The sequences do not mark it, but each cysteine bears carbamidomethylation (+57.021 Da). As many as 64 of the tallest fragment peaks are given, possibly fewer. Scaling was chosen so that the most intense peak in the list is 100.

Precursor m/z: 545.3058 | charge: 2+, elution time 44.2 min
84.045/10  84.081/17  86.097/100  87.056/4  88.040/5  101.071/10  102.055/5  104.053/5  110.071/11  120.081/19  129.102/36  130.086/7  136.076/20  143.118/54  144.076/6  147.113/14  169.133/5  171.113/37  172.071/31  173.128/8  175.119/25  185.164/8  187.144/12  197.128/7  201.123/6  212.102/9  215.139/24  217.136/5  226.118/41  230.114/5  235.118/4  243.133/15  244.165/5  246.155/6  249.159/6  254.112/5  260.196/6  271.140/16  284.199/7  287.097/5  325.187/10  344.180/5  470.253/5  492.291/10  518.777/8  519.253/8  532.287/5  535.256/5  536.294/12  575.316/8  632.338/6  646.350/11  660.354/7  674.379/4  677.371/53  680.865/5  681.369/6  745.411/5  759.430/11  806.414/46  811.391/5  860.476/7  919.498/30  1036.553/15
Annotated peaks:
y1 +R 175.119
y2 +A 246.155
y4 +FV 492.291
y6 +GQ 677.371
y7 +E 806.414
y8 +I 919.498
b2 +AV 171.113
b3 +I 284.199
a2 143.118
parent-H2O²⁺ 536.294
internal IE-CO 215.139
internal IE 243.133
imm(E-H2O) 84.045
imm(L/I) 86.097
imm(Q) 101.071
imm(E) 102.055
imm(F) 120.081
Best match: AVIEGQFVAR
Reliability: high
Modified residues: none
Mass error: -0.7 ppm
Bonds covered: 6 of 9
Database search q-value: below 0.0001
From protein: Xylulose kinase (100120639, A0A7M7HER1)
Observed mass: 1088.597 Da
Likely co-fragmented peptide: QTTLASLAER, charge 2, m/z 545.30; its peaks: b2 230.114, y5 575.316, y6 646.350, y7 759.430, y8 860.476

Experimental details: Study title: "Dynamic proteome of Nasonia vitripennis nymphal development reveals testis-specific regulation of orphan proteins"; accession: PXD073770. Sample source (organism): Nasonia vitripennis. The digesting enzyme was trypsin. Spectra were acquired on Q Exactive HF.